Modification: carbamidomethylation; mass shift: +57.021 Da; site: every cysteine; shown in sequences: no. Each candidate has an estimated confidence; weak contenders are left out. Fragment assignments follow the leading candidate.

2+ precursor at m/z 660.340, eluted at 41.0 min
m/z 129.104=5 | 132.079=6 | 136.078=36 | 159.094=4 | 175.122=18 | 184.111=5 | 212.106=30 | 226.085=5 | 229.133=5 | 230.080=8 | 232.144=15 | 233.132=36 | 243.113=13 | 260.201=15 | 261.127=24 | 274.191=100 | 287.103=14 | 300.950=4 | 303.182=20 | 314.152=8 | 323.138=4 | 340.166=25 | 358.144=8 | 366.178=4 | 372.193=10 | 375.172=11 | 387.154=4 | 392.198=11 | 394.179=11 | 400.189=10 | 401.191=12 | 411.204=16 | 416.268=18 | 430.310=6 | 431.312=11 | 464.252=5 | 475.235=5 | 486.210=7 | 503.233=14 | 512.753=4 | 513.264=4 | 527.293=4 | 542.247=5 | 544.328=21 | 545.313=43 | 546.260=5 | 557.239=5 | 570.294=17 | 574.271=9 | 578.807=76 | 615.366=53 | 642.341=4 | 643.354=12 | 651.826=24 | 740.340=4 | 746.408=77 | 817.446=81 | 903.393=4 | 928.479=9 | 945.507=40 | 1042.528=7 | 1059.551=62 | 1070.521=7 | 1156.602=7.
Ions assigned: 175.122 y1 | 232.144 y2 | 303.182 y3 | 416.268 y4 | 544.328 y5 | 615.366 y6 | 746.408 y7 | 817.446 y8 | 945.507 y9 | 1059.551 y10 | 1156.602 y11 | 578.807 y11^2 | 261.127 b2 | 375.172 b3 | 503.233 b4 | 574.271 b5 | 928.479 y9-NH3 | 1042.528 y10-NH3 | 570.294 y11-NH3^2 | 358.144 b3-NH3 | 486.210 b4-NH3 | 557.239 b5-NH3 | 1070.521 b10-H2O | 233.132 a2 | 475.235 a4 | 651.826 prec-NH3^2 | 184.111 PN-CO internal | 212.106 PN internal | 243.113 NQ internal | 314.152 NQA internal | 340.166 PNQ internal | 411.204 PNQA internal | 542.247 PNQAM internal | 136.078 Y immonium
Likeliest peptide: YPNQAMAQLAGR [almost certain]
Elemental formula: C56H90N18O17S
Theoretical neutral mass: 1318.6452 Da
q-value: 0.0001
From protein: Aminopeptidase (BTBSAS_200005, A0A1D2L015)
Position in protein: 137-148
Species: Brochothrix thermosphacta
Residues the ladder does not order: none

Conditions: Experimental condition: material: bacterial cells; medium: meat simulation medium; time: exponential growth phase. Protease for the digest: trypsin. Precursors were fragmented using HCD; instrument: Q Exactive HF-X.